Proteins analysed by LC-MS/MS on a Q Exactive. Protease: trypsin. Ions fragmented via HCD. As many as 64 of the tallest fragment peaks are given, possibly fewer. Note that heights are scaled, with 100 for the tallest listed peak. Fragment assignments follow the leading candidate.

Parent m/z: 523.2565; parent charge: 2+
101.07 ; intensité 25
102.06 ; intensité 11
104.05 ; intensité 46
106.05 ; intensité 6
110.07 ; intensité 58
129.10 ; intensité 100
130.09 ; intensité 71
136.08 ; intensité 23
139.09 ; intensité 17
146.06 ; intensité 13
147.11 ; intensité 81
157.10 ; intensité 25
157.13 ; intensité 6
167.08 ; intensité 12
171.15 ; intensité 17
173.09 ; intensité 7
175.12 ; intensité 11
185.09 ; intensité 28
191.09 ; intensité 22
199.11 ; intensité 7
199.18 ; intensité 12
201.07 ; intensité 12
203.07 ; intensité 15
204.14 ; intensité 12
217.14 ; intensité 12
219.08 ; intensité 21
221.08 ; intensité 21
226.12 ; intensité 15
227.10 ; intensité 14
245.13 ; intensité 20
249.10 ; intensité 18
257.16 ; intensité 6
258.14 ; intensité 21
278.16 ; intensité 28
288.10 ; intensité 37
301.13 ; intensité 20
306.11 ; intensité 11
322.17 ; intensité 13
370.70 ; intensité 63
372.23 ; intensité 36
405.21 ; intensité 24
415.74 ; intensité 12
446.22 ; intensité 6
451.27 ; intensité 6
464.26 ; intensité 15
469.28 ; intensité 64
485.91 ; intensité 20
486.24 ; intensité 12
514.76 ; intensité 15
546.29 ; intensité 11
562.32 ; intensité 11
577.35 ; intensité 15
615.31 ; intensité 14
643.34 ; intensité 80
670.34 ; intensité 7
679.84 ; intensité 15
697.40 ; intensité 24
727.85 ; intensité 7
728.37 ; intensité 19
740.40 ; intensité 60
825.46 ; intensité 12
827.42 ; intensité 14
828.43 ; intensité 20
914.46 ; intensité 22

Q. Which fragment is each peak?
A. immonium Q (101.07) | immonium M (104.05) | y1-H2O (129.10) | y1-NH3 (130.09) | y1 (147.11) | internal SP-CO (157.10) | internal SP-H2O (167.08) | internal SP (185.09) | a2 (191.09) | b2-H2O (201.07) | b2 (219.08) | internal PQ (226.12) | y2-H2O (257.16) | y2-NH3 (258.14) | b3-H2O (288.10) | b3 (306.11) | y6++ (322.17) | y7++ (370.70) | y3 (372.23) | y8-H2O++ (405.21) | y5 (546.29) | y6 (643.34) | y7 (740.40) | y8 (827.42) | y9 (914.46)

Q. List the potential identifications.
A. MSSPPSSPQK (confident)

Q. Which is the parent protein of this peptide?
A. Fibronectin type-III domain-containing protein 3A (FNDC3A, Q9Y2H6), residues 201 to 210.

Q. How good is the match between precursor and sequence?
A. Against the calculated m/z of 523.2528, the error is +7.1 ppm.

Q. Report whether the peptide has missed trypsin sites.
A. None were missed.